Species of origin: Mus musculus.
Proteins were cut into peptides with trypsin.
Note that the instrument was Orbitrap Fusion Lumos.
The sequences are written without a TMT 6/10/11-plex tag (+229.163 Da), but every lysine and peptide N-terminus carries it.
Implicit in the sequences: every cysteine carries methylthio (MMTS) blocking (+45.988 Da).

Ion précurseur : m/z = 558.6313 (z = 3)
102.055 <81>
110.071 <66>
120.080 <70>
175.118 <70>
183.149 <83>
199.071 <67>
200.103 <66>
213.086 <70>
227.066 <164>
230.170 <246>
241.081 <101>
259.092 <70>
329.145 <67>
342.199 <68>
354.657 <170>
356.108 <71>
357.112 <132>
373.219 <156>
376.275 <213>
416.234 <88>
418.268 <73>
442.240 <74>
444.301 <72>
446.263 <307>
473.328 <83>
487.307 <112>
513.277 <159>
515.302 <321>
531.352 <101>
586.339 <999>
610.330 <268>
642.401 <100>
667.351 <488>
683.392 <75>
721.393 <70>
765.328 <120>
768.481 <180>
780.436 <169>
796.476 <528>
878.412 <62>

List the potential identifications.
EGVAPLLGPAS(+79.97)PTR
Confidence: almost certain

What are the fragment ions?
{"175.118": "y1", "373.219": "y3", "354.657": "y6(2+)", "765.328": "y7", "878.412": "y8", "416.234": "b2", "515.302": "b3", "586.339": "b4", "683.392": "b5", "796.476": "b6", "442.240": "y4-H3PO4", "513.277": "y5-H3PO4", "610.330": "y6-H3PO4", "667.351": "y7-H3PO4", "780.436": "y8-H3PO4", "487.307": "a3", "768.481": "a6", "102.055": "imm. E", "230.170": "whole tag"}